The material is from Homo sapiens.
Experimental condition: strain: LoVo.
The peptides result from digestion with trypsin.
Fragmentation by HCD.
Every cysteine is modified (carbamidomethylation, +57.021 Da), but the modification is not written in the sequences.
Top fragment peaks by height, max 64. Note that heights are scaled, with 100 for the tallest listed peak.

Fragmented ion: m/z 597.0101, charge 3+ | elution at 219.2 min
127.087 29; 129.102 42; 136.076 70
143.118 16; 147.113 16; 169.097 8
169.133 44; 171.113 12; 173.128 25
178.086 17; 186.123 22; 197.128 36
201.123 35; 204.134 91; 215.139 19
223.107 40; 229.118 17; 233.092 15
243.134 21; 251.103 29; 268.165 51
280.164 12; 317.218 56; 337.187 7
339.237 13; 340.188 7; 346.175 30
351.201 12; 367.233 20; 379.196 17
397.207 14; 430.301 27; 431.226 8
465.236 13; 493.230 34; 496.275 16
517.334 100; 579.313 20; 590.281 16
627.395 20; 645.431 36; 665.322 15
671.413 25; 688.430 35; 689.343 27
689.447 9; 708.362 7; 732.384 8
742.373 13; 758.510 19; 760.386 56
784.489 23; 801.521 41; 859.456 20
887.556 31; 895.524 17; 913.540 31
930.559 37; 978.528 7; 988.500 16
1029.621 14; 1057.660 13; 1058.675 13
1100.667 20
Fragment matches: {"147.11": "y1 +K", "204.13": "y2 +G", "317.22": "y3 +L", "430.30": "y4 +L", "517.33": "y5 +S", "688.43": "y6 +K[Carbamyl]", "801.52": "y7 +L", "930.56": "y8 +E", "1029.62": "y9 +V", "1100.67": "y10 +A", "251.10": "b2 +YS", "493.23": "b4 +LE", "590.28": "b5 +P", "689.34": "b6 +V", "760.39": "b7 +A", "859.46": "b8 +V", "988.50": "b9 +E", "129.10": "y1-H2O", "186.12": "y2-H2O", "671.41": "y6-NH3", "784.49": "y7-NH3", "913.54": "y8-NH3", "233.09": "b2-H2O", "346.18": "b3-H2O", "742.37": "b7-H2O", "223.11": "a2", "465.24": "a4", "143.12": "internal-VA-CO", "169.13": "internal-PV-CO", "171.11": "internal-VA", "173.13": "internal-SL-CO", "197.13": "internal-PV", "201.12": "internal-SL", "215.14": "internal-LE-CO", "229.12": "internal-VE", "243.13": "internal-LE", "268.17": "internal-PVA", "340.19": "internal-LEP", "367.23": "internal-PVAV", "397.21": "internal-EPVA", "496.28": "internal-PVAVE", "136.08": "imm(Y)"}
Assignment: YSLEPVAVELK[Carbamyl]SLLGK [99%]
Modified residues: carbamylation on K11
Formula: C82H137N19O25
Share of listed intensity explained: 79%
Cleavages seen: 13 of 15
Organism: Homo sapiens
Neutral mass: 1788.008 Da